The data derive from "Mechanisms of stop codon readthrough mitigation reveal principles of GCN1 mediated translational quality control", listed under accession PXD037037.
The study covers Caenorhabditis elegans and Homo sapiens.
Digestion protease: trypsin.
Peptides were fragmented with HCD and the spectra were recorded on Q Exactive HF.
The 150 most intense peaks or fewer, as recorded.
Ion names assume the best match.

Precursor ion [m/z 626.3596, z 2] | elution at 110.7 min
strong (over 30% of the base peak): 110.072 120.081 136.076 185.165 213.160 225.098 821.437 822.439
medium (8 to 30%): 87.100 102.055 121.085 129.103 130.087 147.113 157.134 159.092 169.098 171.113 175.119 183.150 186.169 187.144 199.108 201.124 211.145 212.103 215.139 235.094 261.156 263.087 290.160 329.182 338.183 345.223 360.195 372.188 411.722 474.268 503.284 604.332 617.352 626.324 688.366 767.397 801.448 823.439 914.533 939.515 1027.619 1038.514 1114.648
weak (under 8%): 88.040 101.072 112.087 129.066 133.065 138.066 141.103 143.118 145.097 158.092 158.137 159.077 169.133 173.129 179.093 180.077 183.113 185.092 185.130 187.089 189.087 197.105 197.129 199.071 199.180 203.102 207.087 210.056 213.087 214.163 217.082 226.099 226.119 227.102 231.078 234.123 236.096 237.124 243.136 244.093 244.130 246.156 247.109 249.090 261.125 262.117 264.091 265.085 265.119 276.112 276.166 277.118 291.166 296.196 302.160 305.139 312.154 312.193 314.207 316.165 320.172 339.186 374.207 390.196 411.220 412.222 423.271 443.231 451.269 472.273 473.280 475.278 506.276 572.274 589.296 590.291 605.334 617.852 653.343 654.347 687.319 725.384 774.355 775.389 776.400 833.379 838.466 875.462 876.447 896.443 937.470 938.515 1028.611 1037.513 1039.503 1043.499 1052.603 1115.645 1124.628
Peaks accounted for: 175.119 = y1, 345.223 = y3, 474.268 = y4, 589.296 = y5, 688.366 = y6, 801.448 = y7, 914.533 = y8, 1027.619 = y9, 1114.648 = y10, 225.098 = b2, 338.183 = b3, 451.269 = b4, 158.092 = y1-NH3, 572.274 = y5-NH3, 207.087 = b2-H2O, 320.172 = b3-H2O, 197.105 = a2, 423.271 = a4, 617.352 = precursor-H2O(2+), 296.196 = internal-SLL-H2O, 314.207 = internal-SLL, 88.040 = D immonium, 102.055 = E immonium, 110.072 = H immonium, 112.087 = R-NH3 immonium, 339.186 = b3 iso1, 617.852 = precursor-H2O(2+) iso1, 1115.645 = y10 iso1
Candidate: HSLLLVDELGR - 99%
Monoisotopic mass: 1250.6983 Da
Precursor mass error: +5.1 ppm
Matched intensity: 26%
Backbone bonds with an ion: 9 of 10
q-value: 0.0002
Precursor neutral mass: 1250.705 Da
Order taken from the database: L9-G10